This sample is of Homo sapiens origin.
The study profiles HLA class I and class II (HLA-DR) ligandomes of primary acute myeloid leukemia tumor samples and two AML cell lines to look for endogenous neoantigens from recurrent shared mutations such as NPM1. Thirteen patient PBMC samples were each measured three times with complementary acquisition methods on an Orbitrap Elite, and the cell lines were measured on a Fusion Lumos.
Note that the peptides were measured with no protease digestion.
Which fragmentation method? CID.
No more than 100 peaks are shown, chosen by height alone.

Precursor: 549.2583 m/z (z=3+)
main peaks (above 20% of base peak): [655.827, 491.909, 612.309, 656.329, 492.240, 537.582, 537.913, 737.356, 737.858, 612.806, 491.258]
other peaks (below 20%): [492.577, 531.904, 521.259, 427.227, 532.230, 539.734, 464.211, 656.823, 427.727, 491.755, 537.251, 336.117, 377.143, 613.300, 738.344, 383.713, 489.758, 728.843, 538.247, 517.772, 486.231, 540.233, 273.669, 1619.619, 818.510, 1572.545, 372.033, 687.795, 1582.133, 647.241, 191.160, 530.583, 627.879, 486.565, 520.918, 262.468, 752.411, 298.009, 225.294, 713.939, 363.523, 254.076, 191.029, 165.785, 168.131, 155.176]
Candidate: GDYSNQQSGYGKVSR (prob. 99%)
PTMs: none | Molecular formula: C68H104N22O26 | Bond coverage: 7 of 14 | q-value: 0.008 | Protein match: Heterogeneous nuclear ribonucleoprotein D0 (HNRNPD, Q14103) | Residues: 330-344 | Measured neutral mass: 1644.753 Da
Ions assigned:
y(12)++	655.827
y(13)+++	491.909
y(11)++	612.309
y(12)++ M+1	656.329
y(13)+++ M+1	492.240
y(13)++	737.356
y(13)++ M+1	737.858
y(11)++ M+1	612.806
y(9)++	491.258
y(13)+++ M+2	492.577
y(8)++	427.227
y(8)++ M+1	427.727
y(9)++ M+1	491.755
b(3)	336.117
y(7)++	383.713
y(13)-NH3++	728.843
y(5)++	273.669
b(6)-H2O	647.241